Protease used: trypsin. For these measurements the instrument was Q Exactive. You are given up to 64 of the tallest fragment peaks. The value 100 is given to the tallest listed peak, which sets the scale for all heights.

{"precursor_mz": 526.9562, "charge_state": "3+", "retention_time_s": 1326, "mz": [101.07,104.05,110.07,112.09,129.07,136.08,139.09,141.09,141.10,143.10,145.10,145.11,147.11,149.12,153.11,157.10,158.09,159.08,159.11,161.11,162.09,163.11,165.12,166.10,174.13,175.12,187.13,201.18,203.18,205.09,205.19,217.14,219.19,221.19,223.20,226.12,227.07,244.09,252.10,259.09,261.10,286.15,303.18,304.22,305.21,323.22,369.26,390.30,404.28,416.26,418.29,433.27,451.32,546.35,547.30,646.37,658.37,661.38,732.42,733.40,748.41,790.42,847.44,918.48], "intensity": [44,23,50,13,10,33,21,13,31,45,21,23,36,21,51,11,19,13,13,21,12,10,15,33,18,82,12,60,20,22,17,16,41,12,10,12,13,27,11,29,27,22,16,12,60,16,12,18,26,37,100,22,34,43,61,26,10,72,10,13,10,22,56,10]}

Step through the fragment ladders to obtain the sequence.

The precursor at m/z 526.9562 with charge 3+ has a neutral mass of 1577.847 Da.

We read the y series from the C-terminus, starting from water plus a proton (19.018):
y1 175.12: +156.10 = R
y2 303.18: +128.06 = Q
y3 416.26: +113.08 = L/I
y4 547.30: +131.04 = M
y5 646.37: +99.07 = V
y6 733.40: +87.03 = S
y7 790.42: +57.02 = G
y8 847.44: +57.02 = G
y9 918.48: +71.04 = A
What remains between the final y ion and the whole peptide (MH+)? 660.37 = a gap that this step does not resolve

Take a proton (1.007) as the start and read the b series from the N-terminus:
b1 418.29: +417.28 = L/I with the terminal +304.21
b2 546.35: +128.06 = Q
b3 661.38: +115.03 = perhaps D
b4 732.42: +71.04 = A

What the steps support is [+304.2054]-LQ<gap 115.03>AGGSVMLQR; they leave the rest open. L is written for L/I.

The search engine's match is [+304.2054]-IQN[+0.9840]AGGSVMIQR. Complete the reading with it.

115.03 Da is N[+0.9840], whose residues add up to 115.027.
The whole peptide comes to 1577.850 Da, against 1577.847 measured.

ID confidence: confident
Interpreted peaks:
b1	418.29
y1	175.12
b3	661.38
y4	547.30
y8	847.44
immonium Q	101.07
b2	546.35
y3	416.26
int N[+0.9840]AG	244.09
y5	646.37
immonium M	104.05
y2-NH3	286.15
y7	790.42
y1-NH3	158.09
a1	390.30
y2	303.18
y6	733.40
immonium R-NH3	112.09
y9	918.48
b4	732.42